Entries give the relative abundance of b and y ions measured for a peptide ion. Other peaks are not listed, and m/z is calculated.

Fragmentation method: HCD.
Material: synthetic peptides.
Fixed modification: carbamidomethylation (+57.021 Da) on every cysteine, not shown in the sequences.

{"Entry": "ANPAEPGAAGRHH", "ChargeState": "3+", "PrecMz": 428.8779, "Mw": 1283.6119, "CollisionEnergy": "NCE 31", "ms2": [[156.077,28,"y1"],[186.087,29,"b2"],[283.140,1,"b3"],[289.151,3,"y5²⁺"],[293.136,2,"y2"],[324.670,3,"y6²⁺"],[353.181,5,"y7²⁺"],[401.707,100,"y8²⁺"],[449.237,1,"y3"],[466.228,11,"y9²⁺"],[501.747,16,"y10²⁺"],[506.258,12,"y4"],[550.273,29,"y11²⁺"],[577.295,13,"y5"],[648.332,9,"y6"],[705.354,13,"y7"],[802.407,62,"y8"],[931.449,4,"y9"],[1002.486,3,"y10"]]}

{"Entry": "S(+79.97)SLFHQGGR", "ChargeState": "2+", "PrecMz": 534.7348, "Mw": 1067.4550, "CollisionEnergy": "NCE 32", "ms2": [[175.119,8,"y1"],[232.140,3,"y2"],[255.038,4,"b2"],[277.643,37,"y5²⁺"],[289.162,37,"y3"],[351.178,32,"y6²⁺"],[368.122,12,"b3"],[407.720,11,"y7²⁺"],[417.220,70,"y4"],[451.236,11,"y8²⁺"],[554.279,94,"y5"],[701.348,100,"y6"],[814.432,7,"y7"],[901.464,1,"y8"]]}

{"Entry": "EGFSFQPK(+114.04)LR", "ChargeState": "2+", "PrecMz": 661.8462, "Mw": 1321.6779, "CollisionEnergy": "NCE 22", "ms2": [[175.119,6,"y1"],[187.071,5,"b2"],[288.203,4,"y2"],[334.140,7,"b3"],[421.172,6,"b4"],[451.764,2,"y6²⁺"],[495.280,7,"y7²⁺"],[530.341,2,"y3"],[568.240,5,"b5"],[568.814,10,"y8²⁺"],[597.325,13,"y9²⁺"],[627.394,100,"y4"],[696.299,17,"b6"],[755.452,32,"y5"],[902.521,17,"y6"],[989.553,18,"y7"],[1035.489,1,"b8"],[1148.573,3,"b9"],[1193.643,7,"y9"]]}

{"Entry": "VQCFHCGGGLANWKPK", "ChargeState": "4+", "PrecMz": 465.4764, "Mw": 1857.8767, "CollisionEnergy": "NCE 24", "ms2": [[147.113,10,"y1"],[228.134,24,"b2"],[244.166,26,"y2"],[279.674,4,"y4²⁺"],[286.173,2,"y7³⁺"],[336.650,3,"b5²⁺"],[336.695,8,"y5²⁺"],[372.214,13,"y6²⁺"],[372.261,7,"y3"],[396.538,3,"y11³⁺"],[442.224,7,"y12³⁺"],[445.176,8,"b7²⁺"],[485.777,2,"y9²⁺"],[491.247,12,"y13³⁺"],[502.197,12,"b9²⁺"],[514.288,6,"y10²⁺"],[539.247,12,"b14³⁺"],[544.591,100,"y14³⁺"],[558.340,15,"y4"],[558.739,8,"b10²⁺"],[587.277,42,"y15³⁺"],[594.303,12,"y11²⁺"],[651.279,2,"b12²⁺"],[662.833,8,"y12²⁺"],[672.383,23,"y5"],[743.420,17,"y6"],[889.344,6,"b7"],[1003.387,3,"b9"]]}

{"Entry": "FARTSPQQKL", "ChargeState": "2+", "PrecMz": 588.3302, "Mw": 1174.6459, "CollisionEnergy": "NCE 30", "ms2": [[132.102,5,"y1"],[219.113,3,"b2"],[260.197,47,"y2"],[330.677,6,"b6²⁺"],[375.214,7,"b3"],[388.255,6,"y3"],[394.706,27,"b7²⁺"],[458.735,15,"b8²⁺"],[476.262,3,"b4"],[522.783,15,"b9²⁺"],[563.294,38,"b5"],[613.367,8,"y5"],[788.405,73,"b7"],[916.464,100,"b8"]]}

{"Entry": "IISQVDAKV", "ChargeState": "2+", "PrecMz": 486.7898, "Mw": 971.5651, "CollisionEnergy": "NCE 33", "ms2": [[118.086,7,"y1"],[227.175,25,"b2"],[246.181,27,"y2"],[266.160,1,"y5²⁺"],[314.207,3,"b3"],[317.218,24,"y3"],[432.245,15,"y4"],[442.266,1,"b4"],[531.314,18,"y5"],[659.372,5,"y6"],[727.398,2,"b7"],[746.404,100,"y7"],[859.488,18,"y8"]]}

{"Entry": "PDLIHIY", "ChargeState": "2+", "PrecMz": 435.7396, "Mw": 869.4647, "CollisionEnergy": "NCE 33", "ms2": [[182.081,49,"y1"],[213.087,83,"b2"],[288.661,66,"b5²⁺"],[295.165,52,"y2"],[326.171,100,"b3"],[432.224,100,"y3"],[439.255,41,"b4"],[576.314,98,"b5"],[658.392,25,"y5"],[773.419,80,"y6"]]}

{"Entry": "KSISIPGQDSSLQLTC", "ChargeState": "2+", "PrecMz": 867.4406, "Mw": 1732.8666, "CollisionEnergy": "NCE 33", "ms2": [[179.048,100,"y1"],[216.134,5,"b2"],[280.096,98,"y2"],[329.218,13,"b3"],[393.180,15,"y3"],[416.250,12,"b4"],[463.751,2,"b9²⁺"],[507.267,2,"b10²⁺"],[521.239,4,"y4"],[529.334,80,"b5"],[550.783,1,"b11²⁺"],[626.387,1,"b6"],[634.323,1,"y5"],[671.354,2,"b13²⁺"],[727.896,2,"b14²⁺"],[811.467,4,"b8"],[1013.526,3,"b10"],[1100.558,7,"b11"],[1205.547,16,"y11"],[1213.642,7,"b12"],[1341.701,6,"b13"],[1454.785,2,"b14"]]}

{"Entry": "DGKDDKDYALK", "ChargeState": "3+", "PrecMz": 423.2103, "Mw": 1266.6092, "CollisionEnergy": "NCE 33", "ms2": [[147.113,100,"y1"],[173.056,9,"b2"],[247.652,3,"y4²⁺"],[260.197,51,"y2"],[301.151,22,"b3"],[330.153,15,"b6²⁺"],[331.234,38,"y3"],[369.213,14,"y6²⁺"],[387.667,15,"b7²⁺"],[416.178,68,"b4"],[426.727,30,"y7²⁺"],[469.199,5,"b8²⁺"],[484.240,23,"y8²⁺"],[494.297,44,"y4"],[504.717,6,"b9²⁺"],[531.205,23,"b5"],[548.288,6,"y9²⁺"],[576.798,15,"y10²⁺"],[609.324,50,"y5"],[659.299,11,"b6"],[737.419,4,"y6"],[774.326,6,"b7"],[852.446,3,"y7"],[937.390,2,"b8"],[967.473,6,"y8"],[1008.427,6,"b9"]]}

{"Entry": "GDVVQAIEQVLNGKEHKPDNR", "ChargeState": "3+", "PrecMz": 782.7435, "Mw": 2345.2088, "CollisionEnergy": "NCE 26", "ms2": [[175.119,4,"y1"],[272.124,44,"b3"],[289.162,26,"y2"],[371.193,18,"b4"],[383.701,6,"y6²⁺"],[499.251,8,"b5"],[501.242,12,"y4"],[540.781,6,"y9²⁺"],[570.288,13,"b6"],[597.802,7,"y10²⁺"],[629.337,2,"y5"],[654.344,7,"y11²⁺"],[683.372,7,"b7"],[703.879,7,"y12²⁺"],[766.395,2,"y6"],[767.908,12,"y13²⁺"],[812.415,2,"b8"],[832.429,54,"y14²⁺"],[888.971,63,"y15²⁺"],[923.495,8,"b17²⁺"],[924.490,100,"y16²⁺"],[988.519,96,"y17²⁺"],[1023.533,4,"y8"],[1029.534,20,"b19²⁺"],[1038.053,29,"y18²⁺"],[1039.542,4,"b10"],[1087.587,4,"y19²⁺"],[1580.828,2,"b15"]]}

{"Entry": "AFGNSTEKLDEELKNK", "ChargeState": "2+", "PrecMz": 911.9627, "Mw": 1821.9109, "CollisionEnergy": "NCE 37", "ms2": [[147.113,18,"y1"],[219.113,41,"b2"],[261.156,100,"y2"],[276.134,16,"b3"],[389.251,23,"y3"],[390.177,8,"b4"],[477.209,8,"b5"],[502.335,15,"y4"],[631.377,12,"y5"],[760.420,13,"y6"],[875.447,10,"y7"],[876.444,6,"y15²⁺"],[948.479,11,"b9"],[988.531,13,"y8"],[1063.505,13,"b10"],[1116.626,7,"y9"],[1192.548,6,"b11"],[1321.591,7,"b12"],[1346.716,10,"y11"]]}